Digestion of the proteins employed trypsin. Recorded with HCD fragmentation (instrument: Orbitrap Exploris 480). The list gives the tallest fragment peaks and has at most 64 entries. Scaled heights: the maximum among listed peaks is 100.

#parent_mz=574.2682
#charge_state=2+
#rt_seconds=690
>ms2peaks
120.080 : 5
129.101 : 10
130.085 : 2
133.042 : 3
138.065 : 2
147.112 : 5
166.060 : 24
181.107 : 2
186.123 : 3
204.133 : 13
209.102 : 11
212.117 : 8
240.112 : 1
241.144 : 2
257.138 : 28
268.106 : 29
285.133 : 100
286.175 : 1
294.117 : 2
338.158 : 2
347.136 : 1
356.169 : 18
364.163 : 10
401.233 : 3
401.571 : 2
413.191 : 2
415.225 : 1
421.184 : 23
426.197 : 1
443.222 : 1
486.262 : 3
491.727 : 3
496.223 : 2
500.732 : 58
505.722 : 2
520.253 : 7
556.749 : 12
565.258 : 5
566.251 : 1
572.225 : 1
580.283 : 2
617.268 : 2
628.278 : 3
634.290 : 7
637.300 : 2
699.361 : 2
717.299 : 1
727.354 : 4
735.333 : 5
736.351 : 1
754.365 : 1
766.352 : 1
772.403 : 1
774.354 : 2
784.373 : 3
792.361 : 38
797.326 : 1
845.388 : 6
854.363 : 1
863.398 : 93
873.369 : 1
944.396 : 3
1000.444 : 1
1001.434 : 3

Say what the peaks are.
147.112  y1
204.133  y2
364.163  y3
421.184  y4
520.253  y5
634.290  y6
735.333  y7
792.361  y8
863.398  y9
1000.444  y10
500.732  y10^2+
285.133  b2
356.169  b3
413.191  b4
628.278  b6
727.354  b7
784.373  b8
944.396  b9
129.101  y1-H2O
130.085  y1-NH3
186.123  y2-H2O
347.136  y3-NH3
617.268  y6-NH3
774.354  y8-H2O
845.388  y9-H2O
491.727  y10-H2O^2+
338.158  b3-H2O
496.223  b5-H2O
766.352  b8-H2O
257.138  a2
565.258  p-H2O^2+
181.107  int HA-CO
209.102  int HA
120.080  imm F
133.042  imm C(cam)

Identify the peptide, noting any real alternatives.
1. FHAGTNVGC(cam)GK	0.99